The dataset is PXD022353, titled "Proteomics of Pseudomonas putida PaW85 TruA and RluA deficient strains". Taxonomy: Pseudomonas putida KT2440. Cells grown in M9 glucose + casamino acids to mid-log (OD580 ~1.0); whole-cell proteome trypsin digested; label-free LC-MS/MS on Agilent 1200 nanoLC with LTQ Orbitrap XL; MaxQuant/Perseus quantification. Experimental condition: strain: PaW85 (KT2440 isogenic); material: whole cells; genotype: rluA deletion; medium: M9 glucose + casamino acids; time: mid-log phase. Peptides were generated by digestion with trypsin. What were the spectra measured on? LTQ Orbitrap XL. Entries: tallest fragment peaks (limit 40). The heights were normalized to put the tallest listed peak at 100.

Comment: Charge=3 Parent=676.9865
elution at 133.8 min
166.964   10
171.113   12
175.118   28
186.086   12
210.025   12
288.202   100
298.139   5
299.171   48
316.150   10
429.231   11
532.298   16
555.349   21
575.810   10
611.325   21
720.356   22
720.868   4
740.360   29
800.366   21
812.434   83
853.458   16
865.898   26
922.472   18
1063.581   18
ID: IGQMC[+57.0215]SSDSPLLEHADLR
Estimated probability: 0.99
PTMs: carbamidomethylation on C5; Mass error: -1.4 ppm; Cleavages seen: 11 of 17; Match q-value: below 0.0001; Organism: Pseudomonas putida; Precursor neutral mass: 2027.938 Da; Residues whose order the peaks leave open: I1-G2, S6-D8, P10-L11, H14-D16
Assignments:
mz,ion
171.113,b2
175.118,y1
186.086,GQ internal
288.202,y2
299.171,b3
532.298,y9++
575.810,y10++
611.325,y5
720.356,y13++
740.360,y6
800.366,y14++
853.458,y7
865.898,y15++
1063.581,y9